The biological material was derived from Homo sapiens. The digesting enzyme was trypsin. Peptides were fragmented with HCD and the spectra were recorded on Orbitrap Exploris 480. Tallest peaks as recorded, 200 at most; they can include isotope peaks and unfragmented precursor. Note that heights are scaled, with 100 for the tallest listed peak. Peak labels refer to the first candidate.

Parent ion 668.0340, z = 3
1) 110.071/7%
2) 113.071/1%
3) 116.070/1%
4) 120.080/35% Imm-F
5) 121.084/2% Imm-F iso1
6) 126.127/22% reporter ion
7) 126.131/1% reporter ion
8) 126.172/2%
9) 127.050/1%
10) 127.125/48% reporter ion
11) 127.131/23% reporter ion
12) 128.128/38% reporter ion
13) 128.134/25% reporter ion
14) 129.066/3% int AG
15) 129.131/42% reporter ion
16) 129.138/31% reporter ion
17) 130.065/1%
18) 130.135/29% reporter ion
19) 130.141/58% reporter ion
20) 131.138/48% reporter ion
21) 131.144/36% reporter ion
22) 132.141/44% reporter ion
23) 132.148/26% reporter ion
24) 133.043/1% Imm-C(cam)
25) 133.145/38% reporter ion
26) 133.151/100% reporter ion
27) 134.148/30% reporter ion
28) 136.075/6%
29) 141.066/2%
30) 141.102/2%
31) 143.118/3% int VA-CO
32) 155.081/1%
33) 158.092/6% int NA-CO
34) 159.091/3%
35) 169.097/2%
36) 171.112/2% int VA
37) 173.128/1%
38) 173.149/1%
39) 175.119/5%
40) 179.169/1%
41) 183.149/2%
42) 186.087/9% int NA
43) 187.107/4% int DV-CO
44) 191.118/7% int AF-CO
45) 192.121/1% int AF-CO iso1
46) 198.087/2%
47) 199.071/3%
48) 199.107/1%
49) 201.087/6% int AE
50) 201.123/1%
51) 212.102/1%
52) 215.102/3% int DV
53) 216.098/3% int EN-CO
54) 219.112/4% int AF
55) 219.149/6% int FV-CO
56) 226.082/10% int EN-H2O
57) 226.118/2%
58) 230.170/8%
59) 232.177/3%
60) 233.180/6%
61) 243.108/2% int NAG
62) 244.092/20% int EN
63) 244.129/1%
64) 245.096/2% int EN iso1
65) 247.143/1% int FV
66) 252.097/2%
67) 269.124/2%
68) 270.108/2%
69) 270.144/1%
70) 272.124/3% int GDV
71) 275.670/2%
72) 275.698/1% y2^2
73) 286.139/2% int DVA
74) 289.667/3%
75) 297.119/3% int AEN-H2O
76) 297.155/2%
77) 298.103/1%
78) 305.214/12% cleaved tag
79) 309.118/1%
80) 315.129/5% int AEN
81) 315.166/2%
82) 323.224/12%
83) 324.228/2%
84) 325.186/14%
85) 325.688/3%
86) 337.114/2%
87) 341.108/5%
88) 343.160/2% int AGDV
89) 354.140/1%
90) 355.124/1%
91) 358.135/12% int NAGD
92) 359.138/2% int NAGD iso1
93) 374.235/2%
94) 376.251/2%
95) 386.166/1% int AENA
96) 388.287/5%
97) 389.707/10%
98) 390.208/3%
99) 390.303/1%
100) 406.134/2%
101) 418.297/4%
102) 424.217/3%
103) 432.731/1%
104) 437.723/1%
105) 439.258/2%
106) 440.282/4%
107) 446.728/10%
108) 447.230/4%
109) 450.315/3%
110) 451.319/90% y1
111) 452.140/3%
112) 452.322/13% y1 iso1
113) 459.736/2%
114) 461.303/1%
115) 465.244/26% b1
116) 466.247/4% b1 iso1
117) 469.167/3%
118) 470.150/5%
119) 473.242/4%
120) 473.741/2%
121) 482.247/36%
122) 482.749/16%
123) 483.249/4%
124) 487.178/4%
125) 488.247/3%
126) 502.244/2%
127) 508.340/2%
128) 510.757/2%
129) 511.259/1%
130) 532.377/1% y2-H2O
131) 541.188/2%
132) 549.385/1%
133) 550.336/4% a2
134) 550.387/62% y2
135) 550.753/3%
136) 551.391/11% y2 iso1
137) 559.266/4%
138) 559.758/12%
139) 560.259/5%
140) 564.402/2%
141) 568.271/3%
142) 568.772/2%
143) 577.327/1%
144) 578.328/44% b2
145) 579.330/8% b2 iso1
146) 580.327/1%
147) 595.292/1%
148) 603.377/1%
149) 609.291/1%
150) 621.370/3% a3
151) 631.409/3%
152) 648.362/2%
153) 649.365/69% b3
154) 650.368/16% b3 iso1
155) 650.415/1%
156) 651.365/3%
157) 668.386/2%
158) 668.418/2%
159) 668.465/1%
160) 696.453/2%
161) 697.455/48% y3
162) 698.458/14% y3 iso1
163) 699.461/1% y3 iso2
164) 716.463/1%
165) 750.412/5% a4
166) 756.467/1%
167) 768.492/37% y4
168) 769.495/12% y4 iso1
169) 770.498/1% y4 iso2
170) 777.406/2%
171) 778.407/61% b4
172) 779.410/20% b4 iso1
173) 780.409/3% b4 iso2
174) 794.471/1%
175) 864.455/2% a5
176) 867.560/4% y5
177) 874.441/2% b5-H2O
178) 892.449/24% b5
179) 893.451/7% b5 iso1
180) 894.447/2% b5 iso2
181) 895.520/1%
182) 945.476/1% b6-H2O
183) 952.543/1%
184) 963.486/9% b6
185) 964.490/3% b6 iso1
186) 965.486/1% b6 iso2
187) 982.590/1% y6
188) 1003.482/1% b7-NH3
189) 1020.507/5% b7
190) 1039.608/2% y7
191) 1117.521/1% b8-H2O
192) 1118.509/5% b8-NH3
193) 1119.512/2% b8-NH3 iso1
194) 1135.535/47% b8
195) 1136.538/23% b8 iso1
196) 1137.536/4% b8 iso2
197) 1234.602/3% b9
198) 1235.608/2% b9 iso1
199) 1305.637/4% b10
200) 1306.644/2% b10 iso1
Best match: [TMTpro]-C[Carbamidomethyl]LAENAGDVAFVK[TMTpro]
Assignment confidence: 0.99
Not ruled out: none
Elemental formula: C76[13C]14H146N18[15N]4O26S | Theoretical neutral mass: 2001.0850 Da | Intensity explained: 82% | Cleavages seen: 12 of 12 | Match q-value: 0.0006 | Taxon: Homo sapiens | Stretches of unproven order: none